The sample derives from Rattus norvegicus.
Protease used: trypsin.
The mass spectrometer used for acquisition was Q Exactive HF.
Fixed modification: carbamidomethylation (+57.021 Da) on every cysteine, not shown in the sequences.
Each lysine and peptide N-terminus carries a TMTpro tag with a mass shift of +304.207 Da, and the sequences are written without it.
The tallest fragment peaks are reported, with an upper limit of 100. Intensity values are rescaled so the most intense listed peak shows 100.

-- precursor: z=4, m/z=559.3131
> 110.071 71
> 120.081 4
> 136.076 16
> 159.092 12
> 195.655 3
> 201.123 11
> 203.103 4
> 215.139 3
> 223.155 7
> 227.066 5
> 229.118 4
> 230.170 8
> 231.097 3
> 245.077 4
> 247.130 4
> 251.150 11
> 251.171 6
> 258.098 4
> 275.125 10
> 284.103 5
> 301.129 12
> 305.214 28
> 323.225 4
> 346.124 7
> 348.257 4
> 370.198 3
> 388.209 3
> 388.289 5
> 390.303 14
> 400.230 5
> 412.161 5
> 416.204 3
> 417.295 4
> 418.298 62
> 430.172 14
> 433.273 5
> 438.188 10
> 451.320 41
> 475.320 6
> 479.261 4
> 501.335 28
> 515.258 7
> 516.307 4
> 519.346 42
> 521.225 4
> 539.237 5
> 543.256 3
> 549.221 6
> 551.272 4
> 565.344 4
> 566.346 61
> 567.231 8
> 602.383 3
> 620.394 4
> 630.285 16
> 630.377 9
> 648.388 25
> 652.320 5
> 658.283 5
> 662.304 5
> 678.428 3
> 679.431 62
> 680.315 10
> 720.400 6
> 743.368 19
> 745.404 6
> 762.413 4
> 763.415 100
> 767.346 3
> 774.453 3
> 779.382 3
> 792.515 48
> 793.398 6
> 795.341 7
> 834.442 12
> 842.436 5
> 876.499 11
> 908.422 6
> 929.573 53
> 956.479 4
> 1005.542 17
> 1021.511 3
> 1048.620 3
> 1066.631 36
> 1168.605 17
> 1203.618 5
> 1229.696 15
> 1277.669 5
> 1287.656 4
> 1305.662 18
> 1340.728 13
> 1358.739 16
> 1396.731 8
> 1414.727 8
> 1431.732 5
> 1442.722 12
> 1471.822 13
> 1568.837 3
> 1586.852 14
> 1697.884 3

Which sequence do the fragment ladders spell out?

Precursor (4+) at m/z 559.3131: neutral mass 2233.223 Da.

y series | from C-terminus | start H2O + H+ (19.018):
y1 451.320: +432.302 = K(+304.21)
y2 566.346: +115.026 = D
y3 679.431: +113.085 = L/I
y4 792.515: +113.084 = L/I
y5 929.573: +137.058 = H
y6 1066.631: +137.058 = H
y7 1229.696: +163.065 = Y
y8 1358.739: +129.043 = E
y9 1471.822: +113.083 = L/I
y10 1586.852: +115.030 = D
From the final y ion to the full peptide (MH+): 647.38 = an unread stretch

b ions in order from the N-terminus, measured from a proton (1.007):
b1 418.298: +417.291 = L/I with the terminal +304.21
b2 519.346: +101.048 = T
b3 648.388: +129.042 = E
b4 763.415: +115.027 = D
b5 876.499: +113.084 = L/I
b6 1005.542: +129.043 = E
b7 1168.605: +163.063 = Y
b8 1305.662: +137.057 = H
b9 1442.722: +137.060 = H

The matching peptide is LTEDLEYHHLLDK; 2233.224 Da is its calculated mass. The ladders do not distinguish L from I.

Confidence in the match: very strong, 99%
Annotation:
110.071,imm(H)
136.076,imm(Y)
201.123,int DL-28
203.103,int TE-28
223.155,int HL-28
227.066,int ED-18
229.118,int DL
231.097,int TE
245.077,int ED
247.130,int HH-28
251.150,int HL
275.125,int HH
301.129,int YH
305.214,intact tag
346.124,int TED
388.209,int HHL
390.303,a1
412.161,int EYH-18
418.298,b1
430.172,int EYH
438.188,int YHH
451.320,y1
479.261,int HLLD
501.335,b2-18
519.346,b2
521.225,int DLEY
543.256,int LEYH
551.272,int YHHL
566.346,y2
567.231,int EYHH
620.394,a3
630.377,b3-18
648.388,b3
679.431,y3
745.404,b4-18
763.415,b4
792.515,y4
876.499,b5
929.573,y5
1005.542,b6
1048.620,y6-18
1066.631,y6
1168.605,b7
1229.696,y7
1277.669,a8
1287.656,b8-18
1305.662,b8
1340.728,y8-18
1358.739,y8
1414.727,a9
1442.722,b9
1471.822,y9
1568.837,y10-18
1586.852,y10
1697.884,y11-18